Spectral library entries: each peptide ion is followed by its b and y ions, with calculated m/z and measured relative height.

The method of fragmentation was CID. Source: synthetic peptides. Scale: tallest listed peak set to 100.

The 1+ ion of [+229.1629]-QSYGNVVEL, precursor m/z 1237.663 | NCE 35
358.229 3 b1
445.261 6 b2
608.324 10 b3
665.346 8 b4
779.389 47 b5
878.457 82 b6
880.441 2 y8
977.525 84 b7
1106.568 100 b8

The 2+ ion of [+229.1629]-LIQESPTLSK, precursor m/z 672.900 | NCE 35
234.145 17 y2
273.168 1 y5^2
343.254 18 b1
347.229 10 y3
381.206 4 y7^2
445.235 1 y8^2
448.277 6 y4
456.338 17 b2
501.777 1 y9^2
545.329 38 y5
584.397 18 b3
632.361 34 y6
713.440 57 b4
761.404 5 y7
800.472 100 b5
889.463 6 y8
897.524 2 b6
998.572 42 b7
1002.547 17 y9
1111.656 44 b8
1198.688 22 b9

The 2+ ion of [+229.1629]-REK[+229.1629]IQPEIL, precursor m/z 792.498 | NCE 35
386.271 2 b1
471.281 4 y4
493.332 3 b4^2
515.314 2 b2
535.345 1 y7^2
557.361 26 b5^2
605.887 5 b6^2
670.409 100 b7^2
726.951 40 b8^2
872.572 1 b3
985.656 3 b4
1069.682 4 y7
1113.714 14 b5
1198.724 1 y8
1339.810 1 b7